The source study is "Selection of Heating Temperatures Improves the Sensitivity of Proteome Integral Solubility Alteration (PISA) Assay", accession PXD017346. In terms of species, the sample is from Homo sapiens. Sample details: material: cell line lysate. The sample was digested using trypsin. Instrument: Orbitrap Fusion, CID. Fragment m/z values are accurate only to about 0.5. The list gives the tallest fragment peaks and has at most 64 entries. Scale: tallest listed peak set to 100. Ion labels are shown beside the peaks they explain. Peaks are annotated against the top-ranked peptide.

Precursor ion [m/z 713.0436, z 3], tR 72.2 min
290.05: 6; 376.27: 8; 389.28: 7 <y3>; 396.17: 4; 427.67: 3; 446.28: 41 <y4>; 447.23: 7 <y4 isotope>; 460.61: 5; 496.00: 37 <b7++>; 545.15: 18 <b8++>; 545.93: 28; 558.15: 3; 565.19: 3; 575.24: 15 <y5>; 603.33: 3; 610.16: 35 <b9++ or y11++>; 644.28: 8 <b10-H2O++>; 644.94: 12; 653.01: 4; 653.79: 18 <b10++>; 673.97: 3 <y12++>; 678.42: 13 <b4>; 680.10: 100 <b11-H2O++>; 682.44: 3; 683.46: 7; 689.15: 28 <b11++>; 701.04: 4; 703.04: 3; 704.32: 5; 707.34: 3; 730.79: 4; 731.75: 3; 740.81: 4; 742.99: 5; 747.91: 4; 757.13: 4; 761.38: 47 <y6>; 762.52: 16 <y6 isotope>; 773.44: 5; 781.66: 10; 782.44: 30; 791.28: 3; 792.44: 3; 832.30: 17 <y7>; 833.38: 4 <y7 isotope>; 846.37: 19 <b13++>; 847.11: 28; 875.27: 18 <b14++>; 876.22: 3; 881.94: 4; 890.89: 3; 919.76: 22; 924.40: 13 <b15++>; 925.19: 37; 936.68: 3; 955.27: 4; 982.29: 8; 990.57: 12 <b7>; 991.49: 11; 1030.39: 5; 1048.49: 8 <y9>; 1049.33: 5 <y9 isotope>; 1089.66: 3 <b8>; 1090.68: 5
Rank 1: [TMT6plex]-TAYILQAVESAWEGVDR [0.99]
Molecular formula: C93[13C]4H150N23[15N]O30
Monoisotopic mass: 2136.1054 Da
Explained intensity: 61%